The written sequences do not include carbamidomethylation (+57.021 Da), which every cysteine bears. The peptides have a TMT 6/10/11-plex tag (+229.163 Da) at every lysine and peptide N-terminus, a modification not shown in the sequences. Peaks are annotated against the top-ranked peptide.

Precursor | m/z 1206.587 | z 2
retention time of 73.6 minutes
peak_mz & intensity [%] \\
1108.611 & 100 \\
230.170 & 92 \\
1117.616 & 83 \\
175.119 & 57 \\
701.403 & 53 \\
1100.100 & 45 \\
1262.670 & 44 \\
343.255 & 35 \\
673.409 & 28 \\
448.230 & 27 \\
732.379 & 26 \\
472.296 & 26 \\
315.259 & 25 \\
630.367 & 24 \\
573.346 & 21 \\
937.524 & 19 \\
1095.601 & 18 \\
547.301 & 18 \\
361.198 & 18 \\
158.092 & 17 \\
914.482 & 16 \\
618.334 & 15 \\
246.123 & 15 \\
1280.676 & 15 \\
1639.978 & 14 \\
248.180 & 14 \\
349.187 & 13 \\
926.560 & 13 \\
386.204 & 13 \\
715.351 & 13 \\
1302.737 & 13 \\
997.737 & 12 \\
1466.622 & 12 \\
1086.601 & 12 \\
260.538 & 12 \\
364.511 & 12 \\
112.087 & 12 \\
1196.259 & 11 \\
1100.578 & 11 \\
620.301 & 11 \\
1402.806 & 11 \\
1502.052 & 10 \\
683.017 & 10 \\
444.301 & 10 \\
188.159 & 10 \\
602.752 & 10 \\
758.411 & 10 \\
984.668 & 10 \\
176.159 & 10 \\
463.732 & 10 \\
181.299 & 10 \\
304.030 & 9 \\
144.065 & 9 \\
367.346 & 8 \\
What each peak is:
| m/z | ion |
|---|---|
| 175.119 | y1 +R |
| 361.198 | y2 +W |
| 448.230 | y3 +S |
| 547.301 | y4 +V |
| 618.334 | y5 +A |
| 732.379 | y6 +N |
| 343.255 | b1 +L |
| 472.296 | b2 +E |
| 573.346 | b3 +T |
| 630.367 | b4 +G |
| 701.403 | b5 +A |
| 158.092 | y1-NH3 |
| 715.351 | y6-NH3 |
| 914.482 | y8-H3PO4 |
| 937.524 | b7-NH3 |
| 1302.737 | b11-H3PO4 |
| 315.259 | a1 |
| 444.301 | a2 |
| 673.409 | a5 |
| 112.087 | R-NH3 immonium |
| 230.170 | intact tag |
Proposed peptides: {"LETGAPRPPAT(ph)VT(ph)NAVSWR": "confident"}
Modifications: phosphorylation on T11 and phosphorylation on T13; Formula: C97[13C]4H165N28[15N]O35P2; Monoisotopic mass: 2411.1603 Da; Share of listed intensity explained: 48%; Bonds covered: 11 of 18; Source protein: AP-1 complex subunit mu-1 (AP1M1, Q9BXS5); Location: 142-160; Species: Homo sapiens; Order taken from the database: P6-T13

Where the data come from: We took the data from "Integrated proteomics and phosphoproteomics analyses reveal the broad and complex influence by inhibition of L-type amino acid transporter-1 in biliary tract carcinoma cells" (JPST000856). The biological source of the sample is Homo sapiens. The sample: strain: KKU-100; material: biliary tract cancer cells; extract: IMAC phosphopeptide enrichment. enzyme=trypsin. Spectra were acquired on Q Exactive.